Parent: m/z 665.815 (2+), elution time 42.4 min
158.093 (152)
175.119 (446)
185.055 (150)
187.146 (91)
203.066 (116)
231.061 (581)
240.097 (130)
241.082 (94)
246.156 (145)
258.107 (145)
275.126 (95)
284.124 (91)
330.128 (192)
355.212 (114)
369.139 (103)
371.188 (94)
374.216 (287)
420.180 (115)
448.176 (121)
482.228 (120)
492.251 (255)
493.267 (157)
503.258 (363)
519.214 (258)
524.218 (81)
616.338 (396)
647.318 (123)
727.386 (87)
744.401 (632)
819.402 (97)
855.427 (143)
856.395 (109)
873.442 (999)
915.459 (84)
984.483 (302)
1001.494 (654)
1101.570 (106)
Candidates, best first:
1) DDVQEQLEQAR: 0.99
Molecular formula: C53H87N17O23
Calculated monoisotopic mass: 1329.6161 Da
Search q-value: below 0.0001
Source protein: peptidylprolyl isomerase (Rmet_1868, Q1LM79)
Protein's organism: Cupriavidus metallidurans
Fragment annotation:
158.093 (152) = y1-NH3
175.119 (446) = y1
185.055 (150) = ?
187.146 (91) = ?
203.066 (116) = a2
231.061 (581) = b2
240.097 (130) = int QE-H2O
241.082 (94) = ?
246.156 (145) = y2
258.107 (145) = int QE
275.126 (95) = ?
284.124 (91) = ?
330.128 (192) = b3
355.212 (114) = ?
369.139 (103) = ?
371.188 (94) = ?
374.216 (287) = y3
420.180 (115) = ?
448.176 (121) = ?
482.228 (120) = ?
492.251 (255) = y8-H2O^2
493.267 (157) = ?
503.258 (363) = y4
519.214 (258) = ?
524.218 (81) = ?
616.338 (396) = y5
647.318 (123) = ?
727.386 (87) = ?
744.401 (632) = y6
819.402 (97) = ?
855.427 (143) = y7-H2O
856.395 (109) = ?
873.442 (999) = y7
915.459 (84) = ?
984.483 (302) = y8-NH3
1001.494 (654) = y8
1101.570 (106) = ?

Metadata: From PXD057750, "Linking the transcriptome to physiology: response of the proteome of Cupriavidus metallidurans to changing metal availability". Organism: Cupriavidus metallidurans CH34. Experimental condition: medium: Tris-buffered mineral salt medium with sodium gluconate. Proteins were digested with trypsin. Data were collected with HCD fragmentation on Orbitrap Exploris 480.